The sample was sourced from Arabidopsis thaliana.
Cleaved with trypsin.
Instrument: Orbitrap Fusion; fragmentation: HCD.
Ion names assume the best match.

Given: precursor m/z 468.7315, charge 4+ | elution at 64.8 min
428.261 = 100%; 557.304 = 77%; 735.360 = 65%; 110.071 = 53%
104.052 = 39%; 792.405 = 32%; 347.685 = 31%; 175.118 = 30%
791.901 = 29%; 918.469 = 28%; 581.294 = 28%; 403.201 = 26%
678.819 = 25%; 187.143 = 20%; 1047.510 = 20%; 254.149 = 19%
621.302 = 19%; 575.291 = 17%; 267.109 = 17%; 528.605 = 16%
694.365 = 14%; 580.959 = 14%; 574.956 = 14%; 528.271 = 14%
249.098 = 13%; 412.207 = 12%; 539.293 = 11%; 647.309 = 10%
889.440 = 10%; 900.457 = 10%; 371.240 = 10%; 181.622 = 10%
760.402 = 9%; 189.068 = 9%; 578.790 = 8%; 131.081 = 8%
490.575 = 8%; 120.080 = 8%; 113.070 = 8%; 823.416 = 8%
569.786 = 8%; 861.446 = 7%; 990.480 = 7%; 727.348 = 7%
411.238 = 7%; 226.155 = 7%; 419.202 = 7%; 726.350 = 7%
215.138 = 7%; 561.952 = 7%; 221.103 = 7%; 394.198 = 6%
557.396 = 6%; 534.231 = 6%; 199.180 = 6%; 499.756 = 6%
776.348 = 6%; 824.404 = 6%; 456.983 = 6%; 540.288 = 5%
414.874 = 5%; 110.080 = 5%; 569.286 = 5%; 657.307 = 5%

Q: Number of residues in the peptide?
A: Residue count: 16.

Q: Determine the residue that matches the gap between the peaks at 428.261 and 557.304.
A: A difference of 129.043 is observed; it matches glutamate (E), residue mass 129.043.

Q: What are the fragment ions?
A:
* 175.118 = y1 +R
* 371.240 = y3 +PV
* 428.261 = y4 +G
* 557.304 = y5 +E
* 694.365 = y6 +H
* 347.685 = y6 2+
* 412.207 = y7 2+ +E
* 621.302 = y10 2+ +RFD
* 678.819 = y11 2+ +D
* 735.360 = y12 2+ +I
* 490.575 = y12 3+
* 791.901 = y13 2+ +L
* 528.271 = y13 3+
* 561.952 = y14 3+ +T
* 580.959 = y15 3+ +G
* 189.068 = b2 +MG
* 403.201 = b4 +TL
* 411.238 = y4-NH3
* 539.293 = y5-H2O
* 726.350 = y12-H2O 2+
* 187.143 = internal-TL-CO
* 215.138 = internal-TL
* 249.098 = internal-EH-H2O
* 254.149 = internal-GPV
* 267.109 = internal-EH
* 419.202 = internal-DRF
* 534.231 = internal-DRFD
* 104.052 = imm. M
* 110.071 = imm. H
* 120.080 = imm. F
* 528.605 = y13 3+ iso1
* 581.294 = y15 3+ iso1
* 792.405 = y13 2+ iso1

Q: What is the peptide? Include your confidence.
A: MGTLIDRFDEHEGPVR (confidence 0.99)

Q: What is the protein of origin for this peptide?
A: Coatomer subunit alpha-1 (At1g62020, Q94A40), residues 40 to 55; number of other genes with the same peptide: 5.